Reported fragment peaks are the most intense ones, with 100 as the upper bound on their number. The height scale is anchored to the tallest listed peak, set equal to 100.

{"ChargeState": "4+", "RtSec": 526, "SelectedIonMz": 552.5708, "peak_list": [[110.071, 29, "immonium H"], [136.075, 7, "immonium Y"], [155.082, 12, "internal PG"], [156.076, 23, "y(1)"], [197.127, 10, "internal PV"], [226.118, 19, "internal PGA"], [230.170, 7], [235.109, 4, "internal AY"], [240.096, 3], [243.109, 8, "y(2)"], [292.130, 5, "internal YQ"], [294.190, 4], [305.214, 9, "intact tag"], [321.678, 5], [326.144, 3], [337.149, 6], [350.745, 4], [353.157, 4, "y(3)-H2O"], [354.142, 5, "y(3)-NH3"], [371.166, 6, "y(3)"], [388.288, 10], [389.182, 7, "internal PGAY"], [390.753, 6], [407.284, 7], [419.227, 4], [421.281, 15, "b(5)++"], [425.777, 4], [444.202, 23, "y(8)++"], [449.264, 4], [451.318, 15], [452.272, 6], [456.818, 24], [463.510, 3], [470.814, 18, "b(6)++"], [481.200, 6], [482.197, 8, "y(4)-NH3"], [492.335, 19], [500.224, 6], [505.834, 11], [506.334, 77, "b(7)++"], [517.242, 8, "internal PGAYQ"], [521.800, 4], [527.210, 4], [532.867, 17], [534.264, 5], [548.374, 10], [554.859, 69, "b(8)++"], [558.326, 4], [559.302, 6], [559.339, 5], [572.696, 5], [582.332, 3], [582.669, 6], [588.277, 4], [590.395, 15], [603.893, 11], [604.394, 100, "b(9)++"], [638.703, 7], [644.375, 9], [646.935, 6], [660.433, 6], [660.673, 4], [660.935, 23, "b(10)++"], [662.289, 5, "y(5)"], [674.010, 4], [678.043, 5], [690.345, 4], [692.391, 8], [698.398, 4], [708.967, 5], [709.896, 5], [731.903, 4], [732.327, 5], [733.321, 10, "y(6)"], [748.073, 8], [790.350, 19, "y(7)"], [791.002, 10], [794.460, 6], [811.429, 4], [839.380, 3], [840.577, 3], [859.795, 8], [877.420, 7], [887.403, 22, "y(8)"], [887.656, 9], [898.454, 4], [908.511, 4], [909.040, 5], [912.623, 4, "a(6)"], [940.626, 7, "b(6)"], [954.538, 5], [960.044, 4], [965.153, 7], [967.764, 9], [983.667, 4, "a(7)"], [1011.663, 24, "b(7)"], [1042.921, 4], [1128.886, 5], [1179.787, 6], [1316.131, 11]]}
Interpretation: [TMTpro]-RPGIIVAPVLPGAYQQSH (99%)
Chemical formula: C95[13C]7H164N26[15N]2O26
Error: -0.3 ppm
Matched intensity: 56%
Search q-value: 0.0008
Protein match: Isoform 2 of Nebulette (NEBL, O76041-2)
Protein positions: 171-188
Observed mass: 2206.254 Da
Order not shown by the fragments: R1-I5, Y14-Q15

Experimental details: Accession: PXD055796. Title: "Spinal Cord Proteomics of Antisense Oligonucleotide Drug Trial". Taxonomy: Homo sapiens. Sample conditions: run type: fraction series; material: spinal cord tissue; extract: high-pH reversed-phase peptide fraction; fraction: 23. Proteins were digested with trypsin. Instrument: Orbitrap Astral, HCD.